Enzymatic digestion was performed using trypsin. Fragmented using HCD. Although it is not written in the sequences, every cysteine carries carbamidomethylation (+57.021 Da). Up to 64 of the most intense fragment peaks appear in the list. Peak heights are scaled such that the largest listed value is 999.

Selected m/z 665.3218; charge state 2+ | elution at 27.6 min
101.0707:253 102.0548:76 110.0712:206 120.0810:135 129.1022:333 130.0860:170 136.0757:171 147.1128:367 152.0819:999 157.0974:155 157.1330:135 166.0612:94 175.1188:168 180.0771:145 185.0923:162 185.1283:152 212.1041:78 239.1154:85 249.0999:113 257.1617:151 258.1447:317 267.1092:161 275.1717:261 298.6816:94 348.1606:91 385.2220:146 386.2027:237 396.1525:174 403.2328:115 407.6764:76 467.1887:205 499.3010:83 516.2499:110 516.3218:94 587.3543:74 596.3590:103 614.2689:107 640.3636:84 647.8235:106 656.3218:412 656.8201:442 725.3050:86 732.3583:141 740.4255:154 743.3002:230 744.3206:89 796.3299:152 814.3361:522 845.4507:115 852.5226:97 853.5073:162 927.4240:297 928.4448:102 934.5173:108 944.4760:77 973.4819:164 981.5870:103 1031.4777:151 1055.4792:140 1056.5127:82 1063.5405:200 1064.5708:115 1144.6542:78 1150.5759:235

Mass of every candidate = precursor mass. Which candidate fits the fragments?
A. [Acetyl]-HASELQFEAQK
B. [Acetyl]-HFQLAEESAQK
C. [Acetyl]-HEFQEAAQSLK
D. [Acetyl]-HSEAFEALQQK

Option D, [Acetyl]-HSEAFEALQQK. Count the b and y ions that match: 6 for A, 5 for B, 3 for C and 16 for D.

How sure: almost certain, 99%
Peak identities: 147.1128 = y1 +K, 275.1717 = y2 +Q, 403.2328 = y3 +Q, 516.3218 = y4 +L, 587.3543 = y5 +A, 1063.5405 = y9, 1150.5759 = y10 +S, 180.0771 = b1 +[Acetyl]-H, 267.1092 = b2 +S, 396.1525 = b3 +E, 467.1887 = b4 +A, 743.3002 = b6 +FE, 814.3361 = b7 +A, 407.6764 = b7^2+, 927.4240 = b8 +L, 1055.4792 = b9 +Q, 129.1022 = y1-H2O, 130.0860 = y1-NH3, 257.1617 = y2-H2O, 258.1447 = y2-NH3, 385.2220 = y3-H2O, 386.2027 = y3-NH3, 845.4507 = y7-H2O, 249.0999 = b2-H2O, 796.3299 = b7-H2O, 152.0819 = a1, 239.1154 = a2, 656.3218 = parent-H2O^2+, 656.8201 = parent-NH3^2+, 157.1330 = internal-AL-CO, 185.1283 = internal-AL, 101.0707 = Imm-Q, 102.0548 = Imm-E, 110.0712 = Imm-H, 120.0810 = Imm-F